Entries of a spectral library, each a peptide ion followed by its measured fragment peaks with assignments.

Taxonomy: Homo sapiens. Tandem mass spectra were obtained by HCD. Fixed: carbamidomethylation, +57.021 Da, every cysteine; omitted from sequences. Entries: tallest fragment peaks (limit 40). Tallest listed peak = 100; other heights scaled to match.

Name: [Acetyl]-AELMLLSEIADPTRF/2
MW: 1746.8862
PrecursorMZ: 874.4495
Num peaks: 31
113.625 2
120.081 4 Imm-F
156.368 3
164.346 3
179.752 3
196.295 3
218.405 3
243.097 24 b2+
256.104 3
313.026 4
328.187 19 a3+
338.172 4 b3-H2O+
355.207 5 internal PTR
356.181 100 b3+
465.950 4
470.236 8 internal DPTR
487.221 82 b4+
520.289 94 y4+
590.551 5
600.306 62 b5+
635.309 26 y5+
636.321 6
678.946 4
706.354 16 y6+
708.647 5
713.389 35 b6+
819.442 17 y7+
948.481 9 y8+
1035.509 42 y9+
1148.587 35 y10+
1261.678 17 y11+
Confidence: very high, 99%

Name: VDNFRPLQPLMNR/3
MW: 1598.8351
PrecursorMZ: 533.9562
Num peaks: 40
120.082 21 Imm-F
129.103 8
169.098 11
175.120 10 y1+
183.151 10 internal PL-CO
187.109 14 a2+
211.146 8 internal PL
215.104 15 b2+
225.045 6
239.097 11
249.125 8
272.137 5 y2-NH3+
277.121 4
315.676 16 y5++
420.205 21 y3+
444.285 7
485.762 6 b8++
544.303 4
553.308 6
562.829 8 y9++
613.315 6 y5-NH3+
617.830 5
628.358 4
630.344 100 y5+
632.334 13
636.361 14 y10++
684.871 11 y11-NH3++
693.383 69 y11++
728.423 7
742.382 19 y12-NH3++
750.896 73 y12++
756.415 12
760.409 5
814.463 6 a7+
842.459 16 b7+
863.484 4
871.451 13
942.519 5 a8+
968.541 13 y8+
970.520 18 b8+
Confidence: very high, 99%